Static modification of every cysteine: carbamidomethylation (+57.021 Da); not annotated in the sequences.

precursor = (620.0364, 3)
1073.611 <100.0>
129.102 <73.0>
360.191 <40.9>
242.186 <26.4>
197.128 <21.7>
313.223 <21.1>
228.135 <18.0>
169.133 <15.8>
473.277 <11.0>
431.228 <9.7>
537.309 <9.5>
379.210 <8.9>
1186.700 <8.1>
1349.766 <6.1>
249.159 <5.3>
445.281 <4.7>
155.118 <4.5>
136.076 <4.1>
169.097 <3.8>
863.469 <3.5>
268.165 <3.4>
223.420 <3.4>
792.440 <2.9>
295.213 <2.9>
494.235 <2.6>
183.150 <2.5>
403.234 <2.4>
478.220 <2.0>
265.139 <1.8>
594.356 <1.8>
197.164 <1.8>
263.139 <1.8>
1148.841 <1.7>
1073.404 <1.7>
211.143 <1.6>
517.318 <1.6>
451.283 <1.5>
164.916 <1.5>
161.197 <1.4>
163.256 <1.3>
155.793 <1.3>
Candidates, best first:
* LKAPVYIPLAGLKDFGR (99%)
Modifications: none | Formula: C89H144N22O21 | Theoretical neutral mass: 1857.0876 Da | Error: -0.1 ppm | Intensity explained: 67% | Bond coverage: 9 of 16 | From protein: Uncharacterized protein (NVIE_017090, A0A060HS38) | Protein positions: 3-19 | Taxon: Nitrososphaera viennensis
Assigned peaks:
1073.611 <100.0> y10+
129.102 <73.0> ?
360.191 <40.9> int. PVY
242.186 <26.4> b2+
197.128 <21.7> b4-NH3++
313.223 <21.1> b3+
228.135 <18.0> ?
169.133 <15.8> ?
473.277 <11.0> int. PVYI
431.228 <9.7> int. APVY
537.309 <9.5> y10++
379.210 <8.9> y3+
1186.700 <8.1> y11+
1349.766 <6.1> y12+
249.159 <5.3> ?
445.281 <4.7> ?
155.118 <4.5> ?
136.076 <4.1> Imm-Y
169.097 <3.8> int. AP
863.469 <3.5> y8+
268.165 <3.4> int. APV
223.420 <3.4> ?
792.440 <2.9> y7+
295.213 <2.9> b3-H2O+
494.235 <2.6> y4+
183.150 <2.5> int. IP-CO
403.234 <2.4> ?
478.220 <2.0> ?
265.139 <1.8> ?
594.356 <1.8> ?
197.164 <1.8> ?
263.139 <1.8> int. VY
1148.841 <1.7> ?
1073.404 <1.7> ?
211.143 <1.6> int. IP
517.318 <1.6> ?
451.283 <1.5> ?
164.916 <1.5> ?
161.197 <1.4> ?
163.256 <1.3> ?
155.793 <1.3> ?

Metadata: Sample species: Nitrososphaera viennensis EN76. Experimental condition: strain: EN76; material: cells; treatment: copper limitation (TETA chelator); time: 13 days; extract: TRIzol protein extract. The peptides result from digestion with trypsin. Spectra from Q Exactive Plus. Fragments with a clear isotope pattern were recalculated as singly charged ions.